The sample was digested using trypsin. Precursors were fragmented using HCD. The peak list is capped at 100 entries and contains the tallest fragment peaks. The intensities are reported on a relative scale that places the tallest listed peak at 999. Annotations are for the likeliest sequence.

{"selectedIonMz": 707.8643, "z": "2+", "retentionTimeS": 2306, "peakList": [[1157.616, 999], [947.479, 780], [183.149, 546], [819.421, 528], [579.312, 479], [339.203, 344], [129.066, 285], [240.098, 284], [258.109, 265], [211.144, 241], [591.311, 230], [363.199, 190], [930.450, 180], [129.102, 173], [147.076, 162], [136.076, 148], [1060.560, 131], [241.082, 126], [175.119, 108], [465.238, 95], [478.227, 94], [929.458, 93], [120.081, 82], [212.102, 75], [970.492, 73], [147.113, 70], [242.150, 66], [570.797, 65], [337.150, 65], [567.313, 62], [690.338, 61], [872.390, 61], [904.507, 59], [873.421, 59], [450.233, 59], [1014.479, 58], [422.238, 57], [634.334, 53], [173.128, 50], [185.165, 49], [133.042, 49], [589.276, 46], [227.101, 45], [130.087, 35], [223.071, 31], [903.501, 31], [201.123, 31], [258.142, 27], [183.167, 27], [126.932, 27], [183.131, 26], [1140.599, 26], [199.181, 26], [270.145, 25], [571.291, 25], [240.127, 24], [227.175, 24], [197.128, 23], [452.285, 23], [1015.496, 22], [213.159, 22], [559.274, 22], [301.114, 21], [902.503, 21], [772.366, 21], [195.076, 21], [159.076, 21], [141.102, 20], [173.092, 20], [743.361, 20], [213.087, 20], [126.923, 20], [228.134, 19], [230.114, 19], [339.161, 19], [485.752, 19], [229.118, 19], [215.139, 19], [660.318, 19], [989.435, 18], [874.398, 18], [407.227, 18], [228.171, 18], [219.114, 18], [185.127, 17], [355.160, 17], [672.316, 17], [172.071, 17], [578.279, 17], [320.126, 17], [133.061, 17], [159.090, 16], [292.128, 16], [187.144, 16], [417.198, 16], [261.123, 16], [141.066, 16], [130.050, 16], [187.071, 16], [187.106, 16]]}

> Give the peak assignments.
175.119 is y1 +R | 363.199 is y3 +TS | 478.227 is y4 +D | 591.311 is y5 +L | 819.421 is y7 +ID | 947.479 is y8 +Q | 1060.560 is y9 +I | 1157.616 is y10 +P | 579.312 is y10(2+) | 258.109 is b2 +EQ | 355.160 is b3 +P | 930.450 is y8-17 | 465.238 is y8-18(2+) | 1140.599 is y10-17 | 570.797 is y10-17(2+) | 634.334 is y11-18(2+) | 240.098 is b2-18 | 241.082 is b2-17 | 337.150 is b3-18 | 450.233 is b4-18 | 230.114 is a2 | 183.149 is int PI-28 | 201.123 is int ID-28 | 211.144 is int PI | 229.118 is int ID | 242.150 is int IQ | 339.203 is int QPI | 417.198 is int LDTS | 452.285 is int PIQI | 567.313 is int PIQID

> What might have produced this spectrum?
EQPIQIDLDTSR
Confidence: almost certain, 99%

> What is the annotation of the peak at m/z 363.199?
m/z 363.199 represents y3, namely the last 3 residues (TSR), charge 1+.

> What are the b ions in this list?
b2 and b3.

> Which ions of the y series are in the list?
y1, y3, y4, y5, y7, y8, y9 and y10.